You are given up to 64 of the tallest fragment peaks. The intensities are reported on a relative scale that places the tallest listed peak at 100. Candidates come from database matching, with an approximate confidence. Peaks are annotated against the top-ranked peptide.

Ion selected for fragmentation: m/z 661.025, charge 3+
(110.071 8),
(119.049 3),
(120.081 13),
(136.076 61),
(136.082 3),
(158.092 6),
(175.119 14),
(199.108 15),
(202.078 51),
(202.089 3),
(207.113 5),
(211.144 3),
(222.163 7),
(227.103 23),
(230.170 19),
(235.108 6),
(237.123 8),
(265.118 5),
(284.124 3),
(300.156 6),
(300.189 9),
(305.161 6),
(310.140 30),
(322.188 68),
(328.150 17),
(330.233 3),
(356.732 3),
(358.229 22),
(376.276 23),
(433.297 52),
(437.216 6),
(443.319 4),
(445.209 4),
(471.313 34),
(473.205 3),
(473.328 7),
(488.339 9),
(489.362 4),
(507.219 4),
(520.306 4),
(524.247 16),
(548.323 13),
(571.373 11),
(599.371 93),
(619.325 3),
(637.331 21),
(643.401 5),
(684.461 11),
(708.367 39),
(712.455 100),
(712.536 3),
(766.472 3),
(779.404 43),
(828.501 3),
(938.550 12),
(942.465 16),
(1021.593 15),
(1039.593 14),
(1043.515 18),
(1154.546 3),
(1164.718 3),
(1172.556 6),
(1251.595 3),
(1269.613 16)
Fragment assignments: 175.119 -> y1 +R, 322.188 -> y2 +F, 437.216 -> y3 +D, 524.247 -> y4 +S, 637.331 -> y5 +L, 708.367 -> y6 +A, 779.404 -> y7 +A, 942.465 -> y8 +Y, 1043.515 -> y9 +T, 1172.556 -> y10 +E, 1269.613 -> y11 +P, 358.229 -> b1 +(+229.16)-Q, 471.313 -> b2 +I, 599.371 -> b3 +Q, 712.455 -> b4 +L, 938.550 -> b6 +PE, 1039.593 -> b7 +T, 158.092 -> y1-NH3, 305.161 -> y2-NH3, 507.219 -> y4-NH3, 619.325 -> y5-H2O, 1154.546 -> y10-H2O, 1251.595 -> y11-H2O, 1021.593 -> b7-H2O, 330.233 -> a1, 443.319 -> a2, 571.373 -> a3, 684.461 -> a4, 199.108 -> int PE-CO, 207.113 -> int YA-CO, 211.144 -> int LP, 227.103 -> int PE, 235.108 -> int YA, 237.123 -> int TY-CO, 265.118 -> int TY, 310.140 -> int PET-H2O, 328.150 -> int PET, 120.081 -> F immonium, 136.076 -> Y immonium, 230.170 -> intact tag
Putative peptide: (+229.16)-QIQLPETYAALSDFR (confidence 0.99)
Modified residues: a TMT 6/10/11-plex tag on the N-terminus; Matched intensity: 78%; Protein: Uncharacterized protein (EU348_03465, A0A411DIS4); Residues: 3-17; Cleavage: one end was not made by the enzyme

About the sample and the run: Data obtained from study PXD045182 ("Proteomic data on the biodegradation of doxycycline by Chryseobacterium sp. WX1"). The sample was obtained from Chryseobacterium sp. P567. Peptides were produced with trypsin as the protease. These are HCD spectra acquired on Orbitrap Exploris 480.